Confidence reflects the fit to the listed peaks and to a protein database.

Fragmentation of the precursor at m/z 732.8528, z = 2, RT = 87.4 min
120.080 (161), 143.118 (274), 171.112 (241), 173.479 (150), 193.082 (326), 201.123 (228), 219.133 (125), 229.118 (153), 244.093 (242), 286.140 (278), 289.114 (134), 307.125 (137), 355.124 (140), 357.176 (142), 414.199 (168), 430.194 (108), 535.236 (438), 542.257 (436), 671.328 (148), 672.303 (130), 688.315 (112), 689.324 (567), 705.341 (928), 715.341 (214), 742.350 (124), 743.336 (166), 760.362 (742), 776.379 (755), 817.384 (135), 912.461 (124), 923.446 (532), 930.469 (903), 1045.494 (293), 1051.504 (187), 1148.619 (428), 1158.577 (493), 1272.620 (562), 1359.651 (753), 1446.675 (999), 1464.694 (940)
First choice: GLDQQFAGLDLNSS
Confidence: secure
Close rivals: none close
Mods: none | Molecular formula: C62H97N17O24 | Calculated monoisotopic mass: 1463.6892 Da | Intensity explained: 84% | Bond coverage: 12 of 13 | Source protein: ATP-dependent RNA helicase DDX3X (DDX3X, O00571) | Observed mass: 1463.691 Da | Order not fixed by the main ion series: G1-L2
Annotated peaks: 120.08: imm(F), 143.12: a2, 171.11: b2, 193.08: y2, 201.12: int(LD-CO), 229.12: int(LD), 244.09: int(DQ), 286.14: b3, 289.11: y3-H2O, 307.13: y3, 357.18: int(LDQ), 414.20: b4, 430.19: int(DLNS), 535.24: y5, 542.26: b5, 672.30: b6-NH3, 688.32: y7-NH3, 689.32: b6, 705.34: y7, 742.35: b7-H2O, 743.34: b7-NH3, 760.36: b7, 776.38: y8, 817.38: b8, 912.46: b9-H2O, 923.45: y9, 930.47: b9, 1045.49: b10, 1051.50: y10, 1158.58: b11, 1272.62: b12, 1359.65: b13, 1464.69: precursor

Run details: Sample: Homo sapiens. The sample: run type: fraction series; strain: SK-N-MC expressing HLA-A*02:01; material: cells; health: Ewing sarcoma; treatment: untreated; extract: HLA class I peptides (bb7.2 immunoprecipitation); fraction: 3. No protease was used to prepare these peptides. Tandem mass spectra were obtained on Orbitrap Fusion.